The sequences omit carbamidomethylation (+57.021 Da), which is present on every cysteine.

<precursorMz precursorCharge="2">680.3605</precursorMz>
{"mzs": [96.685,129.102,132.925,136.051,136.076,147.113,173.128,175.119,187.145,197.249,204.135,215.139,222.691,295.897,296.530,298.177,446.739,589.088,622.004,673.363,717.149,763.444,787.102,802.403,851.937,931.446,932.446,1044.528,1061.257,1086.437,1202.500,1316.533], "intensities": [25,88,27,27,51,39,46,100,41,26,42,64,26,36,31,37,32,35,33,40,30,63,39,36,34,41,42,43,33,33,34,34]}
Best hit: LTTLEEQEIQR, 0.99
Formula: C57H98N16O22
Monoisotopic mass: 1358.7042 Da
Precursor mass error: +1.7 ppm
Intensity explained: 34%
Bond coverage: 6 of 10
From protein: Spectrin beta chain (sptbn2, A0A8C4DBY1)
Taxon: Dicentrarchus labrax
Neutral mass: 1358.706 Da
Stretches of unproven order: L1-T2, Q7-Q10
Matched peaks:
- 175.119: y1
- 187.145: a2
- 215.139: b2
- 298.177: b3-H2O
- 673.363: y5
- 802.403: y6
- 931.446: y7
- 932.446: y7 M+1
- 1044.528: y8

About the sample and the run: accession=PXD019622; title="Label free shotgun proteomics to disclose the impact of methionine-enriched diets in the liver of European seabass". The sample under study is from Dicentrarchus labrax. Sample details: material: liver; time: 85 days of feeding. Digestion: trypsin. The experiment used Q Exactive as its mass spectrometer.